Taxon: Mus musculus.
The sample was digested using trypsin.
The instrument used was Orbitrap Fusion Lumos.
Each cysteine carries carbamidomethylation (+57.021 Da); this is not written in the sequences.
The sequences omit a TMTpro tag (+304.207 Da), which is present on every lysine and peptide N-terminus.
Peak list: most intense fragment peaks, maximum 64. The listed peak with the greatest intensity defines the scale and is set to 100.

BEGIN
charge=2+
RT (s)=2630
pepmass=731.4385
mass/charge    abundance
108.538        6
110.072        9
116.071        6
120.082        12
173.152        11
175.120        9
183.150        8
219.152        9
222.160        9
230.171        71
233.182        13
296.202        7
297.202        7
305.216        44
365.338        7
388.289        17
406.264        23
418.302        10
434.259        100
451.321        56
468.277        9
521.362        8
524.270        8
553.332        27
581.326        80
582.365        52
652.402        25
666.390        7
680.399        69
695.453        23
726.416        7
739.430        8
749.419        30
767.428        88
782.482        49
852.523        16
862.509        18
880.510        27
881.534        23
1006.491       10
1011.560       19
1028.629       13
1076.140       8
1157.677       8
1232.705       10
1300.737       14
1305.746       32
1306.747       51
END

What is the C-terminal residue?
Lysine (K).

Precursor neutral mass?
1460.862 Da; that is (m/z − 1.00728) times 2.

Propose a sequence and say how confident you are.
EFVSIMK
Conf.: near certain

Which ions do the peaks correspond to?
m/z 120.082: imm F
m/z 305.216: intact tag
m/z 406.264: a1
m/z 434.259: b1
m/z 451.321: y1
m/z 553.332: a2
m/z 581.326: b2
m/z 582.365: y2
m/z 652.402: a3
m/z 680.399: b3
m/z 695.453: y3
m/z 749.419: b4-H2O
m/z 767.428: b4
m/z 782.482: y4
m/z 852.523: a5
m/z 862.509: b5-H2O
m/z 880.510: b5
m/z 881.534: y5
m/z 1011.560: b6
m/z 1028.629: y6